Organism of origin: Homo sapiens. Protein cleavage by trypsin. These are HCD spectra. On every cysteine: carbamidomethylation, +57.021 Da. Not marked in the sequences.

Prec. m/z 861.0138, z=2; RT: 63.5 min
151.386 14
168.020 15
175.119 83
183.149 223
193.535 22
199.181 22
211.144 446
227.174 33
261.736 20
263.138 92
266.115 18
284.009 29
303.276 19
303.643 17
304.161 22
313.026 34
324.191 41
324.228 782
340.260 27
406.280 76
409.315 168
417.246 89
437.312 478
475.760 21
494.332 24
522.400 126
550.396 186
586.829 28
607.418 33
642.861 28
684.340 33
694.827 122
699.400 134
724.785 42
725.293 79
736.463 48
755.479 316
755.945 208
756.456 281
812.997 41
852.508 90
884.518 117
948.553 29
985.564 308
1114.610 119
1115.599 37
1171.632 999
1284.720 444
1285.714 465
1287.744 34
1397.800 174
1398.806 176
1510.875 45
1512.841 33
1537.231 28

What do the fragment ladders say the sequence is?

The uncharged mass of the precursor at m/z 861.0138 (2+) is 1720.013 Da.

Beginning at water plus a proton (19.018), read the y ions from the C-terminus:
y1 175.119: +156.101 = R
y2 304.161: +129.042 = E
y3 417.246: +113.085 = L/I
y? 755.479: +338.233 = a gap, left open
y? 884.518: +129.039 = E
y? 985.564: +101.046 = T
y? 1114.610: +129.046 = E
y? 1171.632: +57.022 = G
y? 1284.720: +113.088 = L/I
y? 1397.800: +113.080 = L/I
y? 1510.875: +113.075 = L/I
The last y ion falls 210.15 short of MH+, which corresponds to possibly L/I + P (order not shown)

b ions read from the N-terminal end; the starting point is a proton (1.007):
b2 211.144: +210.137 = possibly L/I + P (order not shown)
b3 324.228: +113.084 = L/I
b4 437.312: +113.084 = L/I
b5 550.396: +113.084 = L/I
b6 607.418: +57.022 = G
b7 736.463: +129.045 = E

Result: <210.137>LLLGETE<338.233>LER, incomplete where a mass is shown. Leu and Ile weigh the same, so both are written L.

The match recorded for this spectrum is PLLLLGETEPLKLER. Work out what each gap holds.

- PL: calculated 210.137, observed 210.137
- PLK: calculated 338.232, observed 338.233
Peptide mass: 1720.013 Da (calculated).

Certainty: secure
Ion assignments:
y1: 175.119
a2: 183.149
LL-CO internal: 199.181
b2: 211.144
LL internal: 227.174
y2: 304.161
b3: 324.228
LLL internal: 340.260
a4: 409.315
y3: 417.246
b4: 437.312
a5: 522.400
b5: 550.396
b6: 607.418
y11²⁺: 642.861
y12²⁺: 699.400
b7: 736.463
y6: 755.479
y13²⁺: 755.945
precursor-NH3²⁺: 852.508
y7: 884.518
y8: 985.564
y9: 1114.610
y10: 1171.632
y11: 1284.720
y11 iso1: 1285.714
b12-NH3: 1287.744
y12: 1397.800
y12 iso1: 1398.806
y13: 1510.875